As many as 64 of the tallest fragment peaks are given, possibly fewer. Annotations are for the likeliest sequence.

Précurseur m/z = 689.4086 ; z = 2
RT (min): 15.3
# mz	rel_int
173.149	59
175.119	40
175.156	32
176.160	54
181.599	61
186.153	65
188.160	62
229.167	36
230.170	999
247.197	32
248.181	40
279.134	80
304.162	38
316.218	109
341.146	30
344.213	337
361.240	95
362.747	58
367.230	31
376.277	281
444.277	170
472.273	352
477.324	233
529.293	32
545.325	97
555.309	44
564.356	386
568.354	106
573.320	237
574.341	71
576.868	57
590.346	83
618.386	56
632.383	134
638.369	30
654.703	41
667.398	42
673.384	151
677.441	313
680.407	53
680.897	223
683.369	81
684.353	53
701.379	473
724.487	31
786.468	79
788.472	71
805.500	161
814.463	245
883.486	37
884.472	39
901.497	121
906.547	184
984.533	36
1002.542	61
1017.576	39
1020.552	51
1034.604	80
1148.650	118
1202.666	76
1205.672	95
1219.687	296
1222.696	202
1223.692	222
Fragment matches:
* 376.277 = y1
* 477.324 = y2
* 564.356 = y3
* 677.441 = y4
* 805.500 = y5
* 906.547 = y6
* 1034.604 = y7
* 344.213 = b1
* 472.273 = b2
* 573.320 = b3
* 701.379 = b4
* 814.463 = b5
* 901.497 = b6
* 1002.542 = b7
* 788.472 = y5-NH3
* 1017.576 = y7-NH3
* 555.309 = b3-H2O
* 683.369 = b4-H2O
* 684.353 = b4-NH3
* 883.486 = b6-H2O
* 884.472 = b6-NH3
* 984.533 = b7-H2O
* 316.218 = a1
* 444.277 = a2
* 545.325 = a3
* 673.384 = a4
* 786.468 = a5
* 680.407 = precursor-H2O²⁺
* 680.897 = precursor-NH3²⁺
* 230.170 = cleaved tag
Possible peptides:
- [TMT6plex]-NQTQLSTK[TMT6plex]: confident
Formula: C53[13C]8H106N14[15N]2O19 | Explained intensity: 69% | Backbone bonds with an ion: 7 of 7 | Neutral mass: 1376.803 Da

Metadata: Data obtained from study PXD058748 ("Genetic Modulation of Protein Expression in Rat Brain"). Sample source (organism): Rattus norvegicus. The protease used was trypsin. Measured on Orbitrap Fusion (HCD).